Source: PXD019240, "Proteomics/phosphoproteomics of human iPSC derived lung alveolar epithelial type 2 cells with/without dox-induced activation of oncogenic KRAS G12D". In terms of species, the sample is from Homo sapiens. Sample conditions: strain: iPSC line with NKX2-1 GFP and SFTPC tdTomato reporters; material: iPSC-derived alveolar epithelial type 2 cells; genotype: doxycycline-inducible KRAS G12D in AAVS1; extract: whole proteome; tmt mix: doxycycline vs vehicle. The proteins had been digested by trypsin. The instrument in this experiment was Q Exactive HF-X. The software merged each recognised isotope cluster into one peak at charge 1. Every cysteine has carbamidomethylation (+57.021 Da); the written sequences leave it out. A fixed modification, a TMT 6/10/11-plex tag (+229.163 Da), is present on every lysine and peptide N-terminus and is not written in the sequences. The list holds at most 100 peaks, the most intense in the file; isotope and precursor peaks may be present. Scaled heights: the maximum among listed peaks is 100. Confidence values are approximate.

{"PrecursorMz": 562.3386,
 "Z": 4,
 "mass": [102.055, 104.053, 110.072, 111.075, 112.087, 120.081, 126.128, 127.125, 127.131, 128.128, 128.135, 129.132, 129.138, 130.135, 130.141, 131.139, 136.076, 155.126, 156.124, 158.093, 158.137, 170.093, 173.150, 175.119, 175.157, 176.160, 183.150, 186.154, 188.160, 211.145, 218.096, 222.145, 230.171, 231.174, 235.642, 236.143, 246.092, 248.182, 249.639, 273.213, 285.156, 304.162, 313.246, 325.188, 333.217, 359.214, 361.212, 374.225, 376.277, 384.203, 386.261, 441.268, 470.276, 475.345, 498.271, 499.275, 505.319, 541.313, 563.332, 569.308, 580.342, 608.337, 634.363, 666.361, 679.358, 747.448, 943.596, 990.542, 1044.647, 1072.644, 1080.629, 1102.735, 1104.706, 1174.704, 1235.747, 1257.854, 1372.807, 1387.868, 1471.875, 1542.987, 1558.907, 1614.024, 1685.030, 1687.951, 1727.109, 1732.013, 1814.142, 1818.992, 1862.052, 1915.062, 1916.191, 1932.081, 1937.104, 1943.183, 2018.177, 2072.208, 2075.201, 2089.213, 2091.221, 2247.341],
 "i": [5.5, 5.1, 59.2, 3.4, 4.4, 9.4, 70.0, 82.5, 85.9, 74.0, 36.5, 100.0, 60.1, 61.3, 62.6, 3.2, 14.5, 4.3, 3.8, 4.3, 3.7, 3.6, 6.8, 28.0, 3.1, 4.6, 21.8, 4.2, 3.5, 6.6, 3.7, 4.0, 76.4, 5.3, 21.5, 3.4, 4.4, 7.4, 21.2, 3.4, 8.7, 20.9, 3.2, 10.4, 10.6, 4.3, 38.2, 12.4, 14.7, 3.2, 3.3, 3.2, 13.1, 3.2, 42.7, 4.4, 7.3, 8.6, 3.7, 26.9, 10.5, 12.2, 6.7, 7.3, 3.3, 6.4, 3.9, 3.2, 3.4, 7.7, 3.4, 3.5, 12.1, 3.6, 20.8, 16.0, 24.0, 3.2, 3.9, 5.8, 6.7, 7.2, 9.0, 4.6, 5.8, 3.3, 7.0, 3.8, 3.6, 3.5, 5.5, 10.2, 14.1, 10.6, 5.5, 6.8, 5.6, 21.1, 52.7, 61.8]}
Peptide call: ELKNEIKALSEER, 90%
Molecular formula: C90[13C]12H175N22[15N]3O30 | Monoisotopic mass: 2245.3250 Da | Matched intensity: 51% | Bond coverage: 9 of 12 | Source protein: General vesicular transport factor p115 (USO1, O60763) | Protein's organism: Homo sapiens
Fragment matches: tag reporter = 129.13 | tag reporter = 127.13 | tag reporter = 127.13 | tag ion = 230.17 | tag reporter = 128.13 | tag reporter = 126.13 | tag reporter = 130.14 | tag reporter = 130.14 | tag reporter = 129.14 | tag reporter = 128.14 | y1 = 175.12 | y2 = 304.16 | b11 = 1943.18 | b5 = 1072.64 | b8 = 1614.02 | b10 = 1814.14 | b7 = 1542.99 | b9 = 1727.11 | E immonium = 102.06 | tag ion+i = 231.17 | R-NH3 immonium = 112.09 | b1 = 359.21 | y1-NH3 = 158.09 | b4 = 943.60 | y8 = 1174.70 | a5 = 1044.65 | tag reporter = 131.14